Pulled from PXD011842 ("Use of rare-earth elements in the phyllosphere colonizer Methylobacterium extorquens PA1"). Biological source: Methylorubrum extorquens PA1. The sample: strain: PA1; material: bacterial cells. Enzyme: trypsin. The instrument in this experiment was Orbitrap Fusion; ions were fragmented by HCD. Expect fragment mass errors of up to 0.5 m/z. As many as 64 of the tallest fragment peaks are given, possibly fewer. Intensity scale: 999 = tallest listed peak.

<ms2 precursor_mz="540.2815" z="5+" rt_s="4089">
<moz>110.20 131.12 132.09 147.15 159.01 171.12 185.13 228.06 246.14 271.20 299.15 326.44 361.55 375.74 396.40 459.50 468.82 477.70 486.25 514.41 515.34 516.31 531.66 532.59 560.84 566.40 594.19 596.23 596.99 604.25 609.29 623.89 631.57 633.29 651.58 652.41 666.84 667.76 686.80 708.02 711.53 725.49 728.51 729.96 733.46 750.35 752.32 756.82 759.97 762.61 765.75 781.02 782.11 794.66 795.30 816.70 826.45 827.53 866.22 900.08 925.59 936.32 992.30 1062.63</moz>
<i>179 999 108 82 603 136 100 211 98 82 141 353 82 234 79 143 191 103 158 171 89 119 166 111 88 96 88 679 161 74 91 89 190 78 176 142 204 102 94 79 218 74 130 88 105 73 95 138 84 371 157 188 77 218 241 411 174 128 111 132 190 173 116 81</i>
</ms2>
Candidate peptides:
1. SASAPSLTDHVADIAAGAHVTAAHWLK	near certain
PTMs: none
Molecular formula: C119H185N35O37
Intensity explained: 43%
Measured neutral mass: 2696.371 Da
Order not fixed by the main ion series: S1-S3, P5-T8, D9-H10, D13-I14, A16-A18, A22-L26
Peaks accounted for: 110.20 imm H | 131.12 a2 | 147.15 y1 | 228.06 b3-H2O | 246.14 b3 | 299.15 b4-H2O | 396.40 b5-H2O | 566.40 y4-NH3 | 596.23 b7-H2O or y11++ | 631.57 y12++ | 666.84 y13++ | 725.49 y6 | 781.02 y15++ | 794.66 y23+++ | 816.70 y16++ | 826.45 y7 | 866.22 y17++ | 925.59 y8 | 936.32 b20++ | 992.30 y19++ | 1062.63 y9